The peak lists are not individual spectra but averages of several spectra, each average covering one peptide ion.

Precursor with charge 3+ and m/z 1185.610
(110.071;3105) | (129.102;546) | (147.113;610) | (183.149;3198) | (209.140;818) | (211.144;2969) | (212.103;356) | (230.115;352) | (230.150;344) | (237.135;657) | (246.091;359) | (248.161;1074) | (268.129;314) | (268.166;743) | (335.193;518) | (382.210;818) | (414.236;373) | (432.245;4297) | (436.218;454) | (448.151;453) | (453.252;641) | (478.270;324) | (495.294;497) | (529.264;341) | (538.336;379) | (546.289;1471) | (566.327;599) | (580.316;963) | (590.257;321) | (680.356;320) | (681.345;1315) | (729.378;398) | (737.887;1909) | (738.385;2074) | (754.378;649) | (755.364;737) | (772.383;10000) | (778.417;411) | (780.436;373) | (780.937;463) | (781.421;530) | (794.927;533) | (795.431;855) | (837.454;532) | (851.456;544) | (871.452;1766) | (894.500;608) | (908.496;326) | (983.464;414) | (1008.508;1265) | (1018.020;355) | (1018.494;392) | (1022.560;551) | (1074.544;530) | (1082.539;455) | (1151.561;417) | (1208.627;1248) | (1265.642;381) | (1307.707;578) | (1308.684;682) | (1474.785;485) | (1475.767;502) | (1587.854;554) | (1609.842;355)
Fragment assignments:
- y1 +K, 147.113
- y2 +T, 248.161
- y3 +S, 335.193
- y4 +P, 432.245
- y5 +N, 546.289
- y7 +PE, 772.383
- y8 +V, 871.452
- y9 +H, 1008.508
- y11 +SL, 1208.627
- y12 +V, 1307.707
- b2 +LP, 211.144
- b5 +LGN, 495.294
- b6 +A, 566.327
- b8 +TQ, 795.431
- b9 +V, 894.500
- b10 +Q, 1022.560
- b11 2+ +H, 580.316
- b14 2+ +LSD, 737.887
- b15 +L, 1587.854
- b17 2+ +LN[+0.9840], 908.496
- y1-H2O, 129.102
- y2-H2O, 230.150
- y4-H2O, 414.236
- y5-NH3, 529.264
- y7-H2O, 754.378
- y7-NH3, 755.364
- b5-NH3, 478.270
- b8-NH3, 778.417
- b14-NH3 2+, 729.378
- b24-NH3 2+, 1265.642
- a2, 183.149
- a6, 538.336
- internal-HV-CO, 209.140
- internal-NP, 212.103
- internal-TQ, 230.115
- internal-HV, 237.135
- internal-PLG, 268.166
- internal-PLGN, 382.210
- internal-PLGNA, 453.252
- H immonium, 110.071
- b14 2+ 13C, 738.385
Match: LPLGNATQVQHLSDLLN[+0.9840]MSDVVSLHVPENPSTK, probability 0.99
Modifications: deamidation on N17
Chemical formula: C154H252N42O52S
Calculated monoisotopic mass: 3553.8086 Da
Intensity explained: 82%
Protein match: D-3-phosphoglycerate dehydrogenase (serA, P0A9T0)
Residues: 186-218

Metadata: Source organism: Escherichia coli. Peptide fragmentation: HCD.